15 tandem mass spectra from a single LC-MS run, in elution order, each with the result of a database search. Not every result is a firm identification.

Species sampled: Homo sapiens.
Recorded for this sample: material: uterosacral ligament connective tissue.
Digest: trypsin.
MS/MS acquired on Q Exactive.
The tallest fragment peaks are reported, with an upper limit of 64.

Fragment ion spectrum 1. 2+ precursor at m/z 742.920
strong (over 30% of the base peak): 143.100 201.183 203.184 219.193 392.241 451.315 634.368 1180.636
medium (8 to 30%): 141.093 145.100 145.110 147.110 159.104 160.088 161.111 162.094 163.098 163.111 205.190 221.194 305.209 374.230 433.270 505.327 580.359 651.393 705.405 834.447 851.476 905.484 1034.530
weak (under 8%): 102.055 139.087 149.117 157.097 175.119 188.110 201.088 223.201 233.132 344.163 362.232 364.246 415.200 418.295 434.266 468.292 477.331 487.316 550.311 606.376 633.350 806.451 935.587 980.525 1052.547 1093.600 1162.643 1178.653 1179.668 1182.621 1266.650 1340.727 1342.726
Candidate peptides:
#1 (itraq8)-SLEAQ(deam)AEK(itraq8) (confident)
Ion assignments:
E immonium: 102.055
whole tag: 305.209
a1: 364.246
b1: 392.241
y1: 451.315
a2: 477.331
b2-H2O: 487.316
b2: 505.327
y2: 580.359
a3: 606.376
b3: 634.368
y3: 651.393
b4: 705.405
a5: 806.451
b5: 834.447
y5: 851.476
b6: 905.484
y6: 980.525
b7: 1034.530
y7: 1093.600

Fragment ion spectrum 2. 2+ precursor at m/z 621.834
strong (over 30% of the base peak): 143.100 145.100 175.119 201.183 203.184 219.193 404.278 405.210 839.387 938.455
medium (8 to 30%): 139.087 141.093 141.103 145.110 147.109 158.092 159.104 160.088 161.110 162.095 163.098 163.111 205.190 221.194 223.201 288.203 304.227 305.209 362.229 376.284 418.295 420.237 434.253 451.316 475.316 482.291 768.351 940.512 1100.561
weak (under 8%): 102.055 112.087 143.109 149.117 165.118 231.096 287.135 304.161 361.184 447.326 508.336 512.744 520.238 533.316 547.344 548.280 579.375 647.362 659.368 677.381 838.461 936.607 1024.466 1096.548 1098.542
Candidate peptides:
#1 (itraq8)-VAFTDTER (confident)
Ion assignments:
E immonium: 102.055
R-NH3 immonium: 112.087
y1-NH3: 158.092
y1: 175.119
y2-NH3: 287.135
y2: 304.161
a1: 376.284
b1: 404.278
y3: 405.210
a2: 447.326
b2: 475.316
y4: 520.238
y6: 768.351
b5: 838.461
y7: 839.387

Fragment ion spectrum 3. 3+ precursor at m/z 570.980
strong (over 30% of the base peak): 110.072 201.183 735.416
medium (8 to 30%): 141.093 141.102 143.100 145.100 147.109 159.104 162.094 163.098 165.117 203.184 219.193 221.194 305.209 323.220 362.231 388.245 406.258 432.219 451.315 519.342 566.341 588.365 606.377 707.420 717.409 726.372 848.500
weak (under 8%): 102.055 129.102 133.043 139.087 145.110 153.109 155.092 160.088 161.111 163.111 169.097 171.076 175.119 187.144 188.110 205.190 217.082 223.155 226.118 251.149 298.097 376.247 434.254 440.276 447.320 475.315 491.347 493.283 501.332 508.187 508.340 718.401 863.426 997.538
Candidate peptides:
#1 (itraq8)-TLSELHC(cam)DK(itraq8) (confident)
Ion assignments:
E immonium: 102.055
H immonium: 110.072
C(cam) immonium: 133.043
internal SE: 217.082
internal LH-CO: 223.155
internal LH: 251.149
internal HC(cam): 298.097
whole tag: 305.209
b1: 406.258
y4++: 432.219
y1: 451.315
a2: 491.347
b6++: 493.283
b2-H2O: 501.332
b2: 519.342
y2: 566.341
b3-H2O: 588.365
b3: 606.377
a4: 707.420
b4-H2O: 717.409
y3: 726.372
b4: 735.416
b5: 848.500
y4: 863.426

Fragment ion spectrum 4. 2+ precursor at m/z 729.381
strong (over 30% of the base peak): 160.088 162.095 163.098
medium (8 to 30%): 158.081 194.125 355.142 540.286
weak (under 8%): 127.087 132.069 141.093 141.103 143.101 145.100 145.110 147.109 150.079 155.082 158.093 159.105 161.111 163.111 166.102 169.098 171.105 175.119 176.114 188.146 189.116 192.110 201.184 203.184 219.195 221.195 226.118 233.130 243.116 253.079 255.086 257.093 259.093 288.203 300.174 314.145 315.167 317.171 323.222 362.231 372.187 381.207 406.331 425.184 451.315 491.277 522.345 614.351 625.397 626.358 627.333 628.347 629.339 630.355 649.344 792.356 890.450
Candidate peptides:
#1 (itraq8)-GETGPSGPVGPAGA (likely)
Ion assignments:
y4: 315.167
b1: 362.231
y5: 372.187
b2: 491.277
b4: 649.344
b7: 890.450

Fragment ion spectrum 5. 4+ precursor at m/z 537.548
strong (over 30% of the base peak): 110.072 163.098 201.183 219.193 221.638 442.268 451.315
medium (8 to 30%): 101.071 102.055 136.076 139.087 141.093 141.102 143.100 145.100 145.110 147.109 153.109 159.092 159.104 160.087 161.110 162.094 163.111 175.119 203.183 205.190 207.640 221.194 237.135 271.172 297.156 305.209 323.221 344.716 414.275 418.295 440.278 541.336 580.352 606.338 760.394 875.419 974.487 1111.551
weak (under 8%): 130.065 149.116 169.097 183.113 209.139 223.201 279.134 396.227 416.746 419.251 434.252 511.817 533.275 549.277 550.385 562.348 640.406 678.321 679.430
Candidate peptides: no reliable match

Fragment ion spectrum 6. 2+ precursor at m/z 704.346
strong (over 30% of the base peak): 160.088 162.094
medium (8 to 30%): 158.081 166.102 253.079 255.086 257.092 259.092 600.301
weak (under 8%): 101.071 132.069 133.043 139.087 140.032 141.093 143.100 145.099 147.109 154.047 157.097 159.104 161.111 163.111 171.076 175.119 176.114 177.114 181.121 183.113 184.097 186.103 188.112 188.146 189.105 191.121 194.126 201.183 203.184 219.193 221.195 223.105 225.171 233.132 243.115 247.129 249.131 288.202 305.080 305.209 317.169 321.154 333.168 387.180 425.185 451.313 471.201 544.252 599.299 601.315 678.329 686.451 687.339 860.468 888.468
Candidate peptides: no peptide assigned

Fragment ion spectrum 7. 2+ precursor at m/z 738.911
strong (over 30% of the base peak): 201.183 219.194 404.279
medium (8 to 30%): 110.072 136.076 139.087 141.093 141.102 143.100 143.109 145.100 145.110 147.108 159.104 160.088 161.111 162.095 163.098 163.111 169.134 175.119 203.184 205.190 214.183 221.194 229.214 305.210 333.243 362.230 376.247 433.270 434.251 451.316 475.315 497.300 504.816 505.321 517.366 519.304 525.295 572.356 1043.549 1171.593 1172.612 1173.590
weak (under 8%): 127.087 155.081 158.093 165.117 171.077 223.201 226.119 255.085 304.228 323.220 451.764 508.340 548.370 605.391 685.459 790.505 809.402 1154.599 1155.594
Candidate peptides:
#1 (itraq8)-QGVEADINGLR as its M+1 isotope (possible)
Ion assignments:
y1-NH3: 158.093
y1: 175.119
b1: 433.270
y5: 572.356
y10: 1043.549
b9-NH3: 1171.593

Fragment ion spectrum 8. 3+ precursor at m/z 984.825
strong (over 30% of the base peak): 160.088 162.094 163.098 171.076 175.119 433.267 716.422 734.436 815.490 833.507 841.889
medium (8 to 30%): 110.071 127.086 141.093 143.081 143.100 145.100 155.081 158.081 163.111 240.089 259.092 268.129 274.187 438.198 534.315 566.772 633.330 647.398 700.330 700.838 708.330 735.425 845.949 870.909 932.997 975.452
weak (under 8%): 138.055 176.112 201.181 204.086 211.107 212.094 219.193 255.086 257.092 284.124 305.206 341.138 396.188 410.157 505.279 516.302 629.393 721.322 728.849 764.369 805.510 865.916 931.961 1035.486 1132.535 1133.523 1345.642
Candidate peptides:
#1 (itraq8)-QTISVP(ox)GPP(ox)GP(ox)PGP(ox)P(ox)GPP(ox)GTMGASSGVR (unlikely)
#2 (itraq8)-QTISVP(ox)GP(ox)PGPP(ox)GP(ox)P(ox)GPP(ox)GTMGASSGVR (unlikely)
#3 (itraq8)-QTISVP(ox)GP(ox)PGP(ox)P(ox)GPP(ox)GPP(ox)GTMGASSGVR (unlikely)
The peaks do not settle the modification site.
Ion assignments, assuming the first:
y1: 175.119
internal P(ox)GP: 268.129
y2: 274.187
internal P(ox)GP(ox): 284.124
b1: 433.267
internal P(ox)GPP(ox)G: 438.198
y5: 505.279
b2-H2O: 516.302
b2: 534.315
y12++: 566.772
b3-H2O: 629.393
y7: 633.330
b3: 647.398
y15++: 708.330
b4-H2O: 716.422
b4: 734.436
y8: 764.369
a5: 805.510
b5-H2O: 815.490
b5: 833.507
y18++: 841.889
y21++: 975.452
y11: 1035.486
y12: 1132.535

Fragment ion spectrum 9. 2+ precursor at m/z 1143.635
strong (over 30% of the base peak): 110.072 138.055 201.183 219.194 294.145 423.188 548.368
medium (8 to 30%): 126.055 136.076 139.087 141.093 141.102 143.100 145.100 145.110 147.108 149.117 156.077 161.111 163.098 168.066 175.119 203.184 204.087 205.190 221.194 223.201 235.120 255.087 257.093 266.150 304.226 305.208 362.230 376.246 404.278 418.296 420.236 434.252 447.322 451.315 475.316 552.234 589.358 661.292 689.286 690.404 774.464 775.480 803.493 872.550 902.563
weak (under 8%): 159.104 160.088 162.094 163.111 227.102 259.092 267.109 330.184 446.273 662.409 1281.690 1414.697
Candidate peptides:
#1 (itraq8)-GINTLVTYDMVPEPK(itraq8) as its M+1 isotope (confident)
Ion assignments:
Y immonium: 136.076
whole tag: 305.208
b1: 362.230
a2: 447.322
y1: 451.315
b2: 475.316
y2: 548.368
b3: 589.358
a4: 662.409
b4: 690.404
y4: 774.464
b5: 803.493
b6: 902.563
b9: 1281.690

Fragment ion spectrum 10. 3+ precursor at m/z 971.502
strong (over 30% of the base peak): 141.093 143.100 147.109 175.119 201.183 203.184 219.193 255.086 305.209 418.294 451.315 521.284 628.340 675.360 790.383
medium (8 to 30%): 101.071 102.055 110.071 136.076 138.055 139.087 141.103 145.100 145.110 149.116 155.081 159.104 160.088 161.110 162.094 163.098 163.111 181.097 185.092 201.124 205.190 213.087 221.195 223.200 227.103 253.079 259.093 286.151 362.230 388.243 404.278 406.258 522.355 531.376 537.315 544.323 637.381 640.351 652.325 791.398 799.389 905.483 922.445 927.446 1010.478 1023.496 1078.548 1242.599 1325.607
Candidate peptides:
#1 (itraq8)-TDMFQTVDLFEGK(itraq8)DMAAVQR as its M+2 isotope (confident)
Ion assignments:
Q immonium: 101.071
E immonium: 102.055
y1: 175.119
y2-NH3: 286.151
whole tag: 305.209
b1: 406.258
b2: 521.284
y5: 544.323
y9++: 640.351
b3: 652.325
y6: 675.360
y7: 790.383
b4: 799.389
b5: 927.446
b6-H2O: 1010.478
b8: 1242.599

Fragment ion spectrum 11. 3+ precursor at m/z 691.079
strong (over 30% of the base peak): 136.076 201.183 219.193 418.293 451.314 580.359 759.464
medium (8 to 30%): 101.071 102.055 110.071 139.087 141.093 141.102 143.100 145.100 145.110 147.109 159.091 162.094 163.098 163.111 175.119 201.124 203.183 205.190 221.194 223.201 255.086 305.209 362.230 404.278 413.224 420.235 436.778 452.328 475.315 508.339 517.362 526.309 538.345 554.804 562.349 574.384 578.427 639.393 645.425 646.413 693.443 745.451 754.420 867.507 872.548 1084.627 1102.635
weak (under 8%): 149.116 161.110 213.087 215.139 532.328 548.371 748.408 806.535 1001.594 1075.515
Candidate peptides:
#1 (itraq8)-IVGANIETYLLEK(itraq8) (confident)
Ion assignments:
E immonium: 102.055
Y immonium: 136.076
b1: 418.293
y1: 451.314
b2: 517.362
y2-H2O: 562.349
b3: 574.384
y2: 580.359
b4: 645.425
y3: 693.443
b5: 759.464
b6: 872.548
b7: 1001.594
b8-H2O: 1084.627
b8: 1102.635

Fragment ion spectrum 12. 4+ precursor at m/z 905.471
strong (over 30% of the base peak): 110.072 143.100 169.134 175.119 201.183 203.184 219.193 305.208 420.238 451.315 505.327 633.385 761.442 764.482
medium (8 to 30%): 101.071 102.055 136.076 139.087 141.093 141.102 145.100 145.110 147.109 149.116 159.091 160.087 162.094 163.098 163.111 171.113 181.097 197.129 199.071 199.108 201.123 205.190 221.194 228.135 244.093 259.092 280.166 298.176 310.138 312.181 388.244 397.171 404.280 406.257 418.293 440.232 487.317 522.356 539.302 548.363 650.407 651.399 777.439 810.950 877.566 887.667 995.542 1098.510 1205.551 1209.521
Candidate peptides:
#1 (itraq8)-TVQQPTESEPVTINIQDLLSC(cam)SNFAVQHR as its M+3 isotope (probable)
Ion assignments:
Q immonium: 101.071
E immonium: 102.055
H immonium: 110.072
y1: 175.119
internal PVT-H2O: 280.166
internal PVT: 298.176
whole tag: 305.208
y2: 312.181
b1: 406.257
y3: 440.232
b2-H2O: 487.317
b2: 505.327
y4: 539.302
b3: 633.385
b4: 761.442
y10: 1205.551

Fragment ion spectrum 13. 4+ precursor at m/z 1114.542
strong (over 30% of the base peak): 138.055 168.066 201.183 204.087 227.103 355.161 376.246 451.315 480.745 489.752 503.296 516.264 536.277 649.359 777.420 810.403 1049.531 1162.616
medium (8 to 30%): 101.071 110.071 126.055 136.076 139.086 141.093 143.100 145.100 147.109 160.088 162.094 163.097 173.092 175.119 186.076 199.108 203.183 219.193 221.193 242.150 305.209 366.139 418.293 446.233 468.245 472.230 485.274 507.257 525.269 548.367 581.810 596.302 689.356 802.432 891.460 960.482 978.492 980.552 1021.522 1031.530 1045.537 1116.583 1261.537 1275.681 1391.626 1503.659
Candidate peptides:
#1 (itraq8)-AC(cam)LQNSAIIATPEQLQAAYEDGFHQC(cam)DAGWLADQTVR as its M+3 isotope (likely)
Ion assignments:
Q immonium: 101.071
H immonium: 110.071
Y immonium: 136.076
y1: 175.119
whole tag: 305.209
internal PEQ: 355.161
b1: 376.246
internal PEQL: 468.245
y4-H2O: 485.274
y4: 503.296
b2: 536.277
internal PEQLQ: 596.302
b3: 649.359
y6: 689.356
b4: 777.420
y7: 802.432
b5: 891.460
b6-H2O: 960.482
b6: 978.492
b7-H2O: 1031.530
y9: 1045.537
b7: 1049.531
y10: 1116.583
b8: 1162.616
b9: 1275.681
y12: 1391.626

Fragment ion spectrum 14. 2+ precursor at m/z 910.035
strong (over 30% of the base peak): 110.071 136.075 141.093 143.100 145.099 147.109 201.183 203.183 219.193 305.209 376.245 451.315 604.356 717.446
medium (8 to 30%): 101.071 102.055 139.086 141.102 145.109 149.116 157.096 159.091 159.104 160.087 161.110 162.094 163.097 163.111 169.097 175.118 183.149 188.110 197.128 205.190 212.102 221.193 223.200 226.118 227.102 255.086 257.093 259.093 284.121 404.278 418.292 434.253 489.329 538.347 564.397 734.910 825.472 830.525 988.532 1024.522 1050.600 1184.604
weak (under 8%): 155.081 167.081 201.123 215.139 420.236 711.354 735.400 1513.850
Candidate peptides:
#1 (itraq8)-ALDLLYGMVSK(itraq8) as its M+1 isotope (confident)
Ion assignments:
Y immonium: 136.075
whole tag: 305.209
b1: 376.245
y1: 451.315
b2: 489.329
y2: 538.347
b3: 604.356
b4: 717.446
y5: 825.472
b5: 830.525
y6: 988.532
b7: 1050.600

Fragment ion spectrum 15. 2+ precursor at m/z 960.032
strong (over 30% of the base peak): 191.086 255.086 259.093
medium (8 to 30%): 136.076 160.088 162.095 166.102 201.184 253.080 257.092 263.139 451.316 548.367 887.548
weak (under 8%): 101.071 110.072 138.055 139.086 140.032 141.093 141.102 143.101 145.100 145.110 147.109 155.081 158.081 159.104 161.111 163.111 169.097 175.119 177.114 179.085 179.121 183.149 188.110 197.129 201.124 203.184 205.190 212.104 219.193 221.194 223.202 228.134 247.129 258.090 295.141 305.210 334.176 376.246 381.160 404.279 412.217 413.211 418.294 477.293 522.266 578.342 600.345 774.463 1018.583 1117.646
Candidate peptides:
#1 (itraq8)-ATTPVIMVGPGTGVAPF (probable)
Ion assignments:
y2: 263.139
whole tag: 305.210
y3: 334.176
b1: 376.246
b2: 477.293
b3: 578.342
b5: 774.463
b6: 887.548
b7: 1018.583
b8: 1117.646